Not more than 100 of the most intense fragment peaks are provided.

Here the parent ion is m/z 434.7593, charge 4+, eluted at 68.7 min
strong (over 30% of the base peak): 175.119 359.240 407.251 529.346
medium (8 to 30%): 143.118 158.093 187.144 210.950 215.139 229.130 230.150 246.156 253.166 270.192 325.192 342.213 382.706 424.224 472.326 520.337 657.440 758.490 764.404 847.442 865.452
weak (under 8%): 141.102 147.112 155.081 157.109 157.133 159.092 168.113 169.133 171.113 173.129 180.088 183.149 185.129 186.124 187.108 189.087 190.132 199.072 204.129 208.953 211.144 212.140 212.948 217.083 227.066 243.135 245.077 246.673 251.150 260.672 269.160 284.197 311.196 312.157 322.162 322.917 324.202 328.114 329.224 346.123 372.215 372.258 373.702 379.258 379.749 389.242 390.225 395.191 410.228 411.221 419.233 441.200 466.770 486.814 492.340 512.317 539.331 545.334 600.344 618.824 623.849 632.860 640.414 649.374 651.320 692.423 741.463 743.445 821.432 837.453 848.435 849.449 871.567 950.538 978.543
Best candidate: LRHLEDTLTKGILAR [0.99]
Mods: none
Elemental formula: C76H134N24O22
Error: -1.4 ppm
Bond coverage: 13 of 14
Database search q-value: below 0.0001
Measured neutral mass: 1735.008 Da
Order taken from the database: L1-R2
Peak assignments:
m/z 529.35: y5
m/z 359.24: y3
m/z 407.25: b3
m/z 175.12: y1
m/z 382.71: b6^2
m/z 764.40: b6
m/z 657.44: y6
m/z 253.17: b2-NH3
m/z 270.19: b2
m/z 758.49: y7
m/z 472.33: y4
m/z 424.22: b7-H2O^2
m/z 865.45: b7
m/z 143.12: int. GI-CO
m/z 847.44: b7-H2O
m/z 246.16: y2
m/z 520.34: b4
m/z 325.19: b5^2
m/z 187.14: int. TL-CO
m/z 229.13: y2-NH3
m/z 158.09: y1-NH3
m/z 230.15: int. TK
m/z 215.14: int. TL
m/z 342.21: y3-NH3
m/z 390.23: b3-NH3
m/z 649.37: b5
m/z 379.26: a3
m/z 492.34: a4
m/z 217.08: int. DT
m/z 204.13: b3^2
m/z 978.54: b8
m/z 486.81: y9^2
m/z 284.20: int. GIL
m/z 171.11: int. GI
m/z 251.15: int. HL
m/z 189.09: int. DT-CO
m/z 185.13: int. LA
m/z 950.54: a8
m/z 212.14: int. TK-H2O
m/z 379.75: y7^2
m/z 623.85: b11-H2O^2
m/z 186.12: int. KG
m/z 329.22: y6^2
m/z 157.13: int. LA-CO
m/z 328.11: int. EDT-H2O
m/z 260.67: b4^2
m/z 227.07: int. ED-H2O
m/z 199.07: int. DT-H2O
m/z 871.57: y8
m/z 245.08: int. ED
m/z 243.14: int. LE
m/z 346.12: int. EDT
m/z 837.45: a7
m/z 389.24: b3-H2O
m/z 373.70: b6-H2O^2
m/z 632.86: b11^2
m/z 741.46: y7-NH3
m/z 157.11: y1-H2O
m/z 640.41: y6-NH3
m/z 512.32: y5-NH3

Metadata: Sample source (organism): Equus caballus. The digesting enzyme was trypsin. Fragmentation method: HCD.